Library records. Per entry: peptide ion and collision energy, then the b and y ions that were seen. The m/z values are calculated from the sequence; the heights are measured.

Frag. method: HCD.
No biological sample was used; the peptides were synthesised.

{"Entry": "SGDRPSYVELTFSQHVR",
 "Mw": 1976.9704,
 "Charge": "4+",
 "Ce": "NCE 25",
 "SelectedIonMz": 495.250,
 "ms2": [
  {"mz": 145.0608, "intensity": 8, "annotation": "b2"},
  {"mz": 175.1190, "intensity": 10, "annotation": "y1"},
  {"mz": 257.1244, "intensity": 2, "annotation": "b5^2+"},
  {"mz": 260.0877, "intensity": 1, "annotation": "b3"},
  {"mz": 274.1874, "intensity": 8, "annotation": "y2"},
  {"mz": 292.1559, "intensity": 4, "annotation": "y7^3+"},
  {"mz": 300.6404, "intensity": 4, "annotation": "b6^2+"},
  {"mz": 313.6721, "intensity": 16, "annotation": "y5^2+"},
  {"mz": 329.8505, "intensity": 2, "annotation": "y8^3+"},
  {"mz": 382.1721, "intensity": 28, "annotation": "b7^2+"},
  {"mz": 387.2063, "intensity": 31, "annotation": "y6^2+"},
  {"mz": 405.8875, "intensity": 8, "annotation": "y10^3+"},
  {"mz": 411.2463, "intensity": 12, "annotation": "y3"},
  {"mz": 416.1888, "intensity": 5, "annotation": "b4"},
  {"mz": 431.7063, "intensity": 20, "annotation": "b8^2+"},
  {"mz": 437.7301, "intensity": 72, "annotation": "y7^2+"},
  {"mz": 460.2420, "intensity": 1, "annotation": "y11^3+"},
  {"mz": 494.2722, "intensity": 79, "annotation": "y8^2+"},
  {"mz": 496.2276, "intensity": 18, "annotation": "b9^2+"},
  {"mz": 539.3049, "intensity": 10, "annotation": "y4"},
  {"mz": 552.7697, "intensity": 3, "annotation": "b10^2+"},
  {"mz": 558.7935, "intensity": 100, "annotation": "y9^2+"},
  {"mz": 573.6373, "intensity": 4, "annotation": "y14^3+"},
  {"mz": 600.2736, "intensity": 21, "annotation": "b6"},
  {"mz": 603.2935, "intensity": 3, "annotation": "b11^2+"},
  {"mz": 608.3276, "intensity": 35, "annotation": "y10^2+"},
  {"mz": 611.9796, "intensity": 20, "annotation": "y15^3+"},
  {"mz": 626.3369, "intensity": 35, "annotation": "y5"},
  {"mz": 630.9868, "intensity": 23, "annotation": "y16^3+"},
  {"mz": 689.8593, "intensity": 3, "annotation": "y11^2+"},
  {"mz": 763.3369, "intensity": 99, "annotation": "b7"},
  {"mz": 773.4053, "intensity": 24, "annotation": "y6"},
  {"mz": 862.4053, "intensity": 21, "annotation": "b8"},
  {"mz": 874.4530, "intensity": 18, "annotation": "y7"},
  {"mz": 987.5370, "intensity": 4, "annotation": "y8"},
  {"mz": 991.4479, "intensity": 14, "annotation": "b9"}
]}

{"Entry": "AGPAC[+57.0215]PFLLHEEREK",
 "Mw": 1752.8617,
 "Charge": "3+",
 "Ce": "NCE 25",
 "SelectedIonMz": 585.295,
 "ms2": [
  {"mz": 129.0659, "intensity": 8, "annotation": "b2"},
  {"mz": 226.1186, "intensity": 16, "annotation": "b3"},
  {"mz": 297.1557, "intensity": 12, "annotation": "b4"},
  {"mz": 457.1864, "intensity": 12, "annotation": "b5"},
  {"mz": 649.3486, "intensity": 100, "annotation": "y10^2+"},
  {"mz": 690.3417, "intensity": 4, "annotation": "y5"},
  {"mz": 729.3639, "intensity": 92, "annotation": "y11^2+"},
  {"mz": 764.8824, "intensity": 56, "annotation": "y12^2+"},
  {"mz": 813.4089, "intensity": 56, "annotation": "y13^2+"},
  {"mz": 814.3916, "intensity": 8, "annotation": "b8"},
  {"mz": 827.4006, "intensity": 8, "annotation": "y6"},
  {"mz": 841.9196, "intensity": 12, "annotation": "y14^2+"}
]}

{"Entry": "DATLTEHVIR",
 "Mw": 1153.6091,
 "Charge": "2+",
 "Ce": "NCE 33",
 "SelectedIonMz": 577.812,
 "ms2": [
  {"mz": 175.1190, "intensity": 15, "annotation": "y1"},
  {"mz": 187.0713, "intensity": 29, "annotation": "b2"},
  {"mz": 288.1190, "intensity": 39, "annotation": "b3"},
  {"mz": 288.2030, "intensity": 11, "annotation": "y2"},
  {"mz": 327.1901, "intensity": 2, "annotation": "y5^2+"},
  {"mz": 377.7140, "intensity": 15, "annotation": "y6^2+"},
  {"mz": 387.2714, "intensity": 12, "annotation": "y3"},
  {"mz": 401.2031, "intensity": 3, "annotation": "b4"},
  {"mz": 434.2560, "intensity": 18, "annotation": "y7^2+"},
  {"mz": 484.7798, "intensity": 25, "annotation": "y8^2+"},
  {"mz": 502.2508, "intensity": 2, "annotation": "b5"},
  {"mz": 520.2984, "intensity": 6, "annotation": "y9^2+"},
  {"mz": 524.3303, "intensity": 35, "annotation": "y4"},
  {"mz": 653.3729, "intensity": 35, "annotation": "y5"},
  {"mz": 754.4206, "intensity": 100, "annotation": "y6"},
  {"mz": 768.3522, "intensity": 3, "annotation": "b7"},
  {"mz": 867.5047, "intensity": 38, "annotation": "y7"},
  {"mz": 968.5524, "intensity": 19, "annotation": "y8"},
  {"mz": 980.5048, "intensity": 1, "annotation": "b9"}
]}